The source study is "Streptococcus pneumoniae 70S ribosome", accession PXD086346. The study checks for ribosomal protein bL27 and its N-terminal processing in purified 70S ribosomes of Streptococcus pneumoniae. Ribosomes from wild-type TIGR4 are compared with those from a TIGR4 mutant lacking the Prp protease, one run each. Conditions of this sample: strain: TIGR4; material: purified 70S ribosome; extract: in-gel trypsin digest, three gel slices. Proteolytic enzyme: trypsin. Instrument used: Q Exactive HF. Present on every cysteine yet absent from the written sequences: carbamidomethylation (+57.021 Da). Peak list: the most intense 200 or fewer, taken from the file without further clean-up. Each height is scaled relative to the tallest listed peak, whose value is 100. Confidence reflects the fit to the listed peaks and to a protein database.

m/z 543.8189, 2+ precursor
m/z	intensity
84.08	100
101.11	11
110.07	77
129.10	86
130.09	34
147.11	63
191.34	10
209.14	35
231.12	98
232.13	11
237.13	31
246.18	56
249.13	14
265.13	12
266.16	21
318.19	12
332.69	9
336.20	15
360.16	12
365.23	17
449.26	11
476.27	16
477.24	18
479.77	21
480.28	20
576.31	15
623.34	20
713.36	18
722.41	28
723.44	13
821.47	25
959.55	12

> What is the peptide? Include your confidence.
KHVVFTEVK
Reliability: 0.99

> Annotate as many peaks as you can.
147.11 y1 | 246.18 y2 | 476.27 y4 | 623.34 y5 | 722.41 y6 | 821.47 y7 | 479.77 y8++ | 266.16 b2 | 365.23 b3 | 129.10 y1-H2O | 130.09 y1-NH3 | 249.13 b2-NH3 | 101.11 a1 | 209.14 internal-HV-CO | 237.13 internal-HV | 336.20 internal-HVV | 84.08 Imm-K-NH3 | 110.07 Imm-H